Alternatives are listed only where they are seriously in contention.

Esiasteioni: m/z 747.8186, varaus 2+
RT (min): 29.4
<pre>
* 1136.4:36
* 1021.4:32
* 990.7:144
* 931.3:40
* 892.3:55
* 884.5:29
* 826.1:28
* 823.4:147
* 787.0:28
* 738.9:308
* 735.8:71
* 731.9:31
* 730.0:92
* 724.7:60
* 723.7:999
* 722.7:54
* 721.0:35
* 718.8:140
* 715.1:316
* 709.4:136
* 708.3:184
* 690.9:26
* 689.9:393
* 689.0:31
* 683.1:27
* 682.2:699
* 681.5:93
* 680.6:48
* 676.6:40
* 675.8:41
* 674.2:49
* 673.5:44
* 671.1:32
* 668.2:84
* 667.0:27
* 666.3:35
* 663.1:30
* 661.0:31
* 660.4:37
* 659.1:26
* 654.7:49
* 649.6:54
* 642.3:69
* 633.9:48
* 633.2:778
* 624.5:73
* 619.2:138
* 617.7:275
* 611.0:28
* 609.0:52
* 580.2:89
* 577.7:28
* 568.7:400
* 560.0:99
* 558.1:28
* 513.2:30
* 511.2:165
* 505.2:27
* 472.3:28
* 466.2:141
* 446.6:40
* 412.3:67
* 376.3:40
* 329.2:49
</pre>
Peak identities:
y3: 376.3
y4: 505.2
y6: 787.0
b1: 329.2
b2: 466.2
b3: 580.2
b4: 708.3
b5: 823.4
b8^2+: 617.7
b9^2+: 682.2
y6-98: 689.0
y8-98: 931.3
b6-98: 892.3
b7-98: 1021.4
b7-98^2+: 511.2
b8-98: 1136.4
b8-98^2+: 568.7
b9-98^2+: 633.2
precursor-18^2+: 738.9
Peptide call: (tmt)-VHNQDS(ph)EDEL
Certainty: 99%
Mods: a TMT 6/10/11-plex tag on the N-terminus and phosphorylation on S6 | Elemental formula: C55[13C]4H93N15[15N]O27P | Monoisotopic mass: 1493.6238 Da | Precursor mass error: -0.8 ppm | Matched intensity: 47% | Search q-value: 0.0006 | Protein's organism: Homo sapiens | Observed mass: 1493.623 Da | Stretches of unproven order: none

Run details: The sample is from Homo sapiens. Enzyme: trypsin. The measurements used Orbitrap Fusion Lumos as the mass spectrometer and CID for fragmentation. Expect fragment mass errors of up to 0.5 m/z.